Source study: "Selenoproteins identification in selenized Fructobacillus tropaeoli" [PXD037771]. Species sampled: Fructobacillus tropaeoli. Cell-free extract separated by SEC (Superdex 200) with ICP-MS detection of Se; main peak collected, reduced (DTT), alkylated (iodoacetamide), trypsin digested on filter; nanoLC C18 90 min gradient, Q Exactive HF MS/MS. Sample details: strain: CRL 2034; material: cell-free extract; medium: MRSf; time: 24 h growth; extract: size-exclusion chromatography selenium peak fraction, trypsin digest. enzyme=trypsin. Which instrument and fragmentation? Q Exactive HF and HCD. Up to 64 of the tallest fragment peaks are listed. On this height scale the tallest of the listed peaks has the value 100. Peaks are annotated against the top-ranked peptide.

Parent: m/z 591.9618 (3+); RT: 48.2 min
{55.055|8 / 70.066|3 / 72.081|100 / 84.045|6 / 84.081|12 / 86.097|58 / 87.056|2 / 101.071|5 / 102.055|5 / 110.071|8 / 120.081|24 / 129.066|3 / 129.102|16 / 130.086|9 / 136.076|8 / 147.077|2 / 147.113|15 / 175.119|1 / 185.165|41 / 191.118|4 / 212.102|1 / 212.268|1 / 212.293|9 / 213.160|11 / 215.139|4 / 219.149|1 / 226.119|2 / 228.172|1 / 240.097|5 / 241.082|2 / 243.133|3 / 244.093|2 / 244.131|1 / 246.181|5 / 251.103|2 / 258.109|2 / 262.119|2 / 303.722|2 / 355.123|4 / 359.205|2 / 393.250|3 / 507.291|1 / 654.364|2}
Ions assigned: 147.113 = y1 +K, 246.181 = y2 +V, 393.250 = y3 +F, 507.291 = y4 +N, 654.364 = y5 +F, 213.160 = b2 +VL, 129.102 = y1-H2O, 130.086 = y1-NH3, 228.172 = y2-H2O, 185.165 = a2, 215.139 = int LE-CO, 240.097 = int EQ-H2O, 243.133 = int LE, 244.093 = int QD, 244.131 = int DK, 258.109 = int EQ, 262.119 = int FN, 72.081 = V immonium, 84.045 = E-H2O immonium, 84.081 = K-NH3 immonium, 86.097 = L/I immonium, 87.056 = N immonium, 101.071 = Q immonium, 102.055 = E immonium, 120.081 = F immonium, 136.076 = Y immonium
Putative peptide: VLEQDYDKEFNFVK - fairly confident
Formula: C82H120N18O26; Calculated mass: 1772.8621 Da; Intensity explained: 86%; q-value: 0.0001; Protein: Integral membrane protein (FTRO_0031460, A0A3F3H0M9); Protein positions: 84-97; Organism: Fructobacillus tropaeoli; Neutral mass: 1772.864 Da; Stretches of unproven order: V1-L2, E3-E9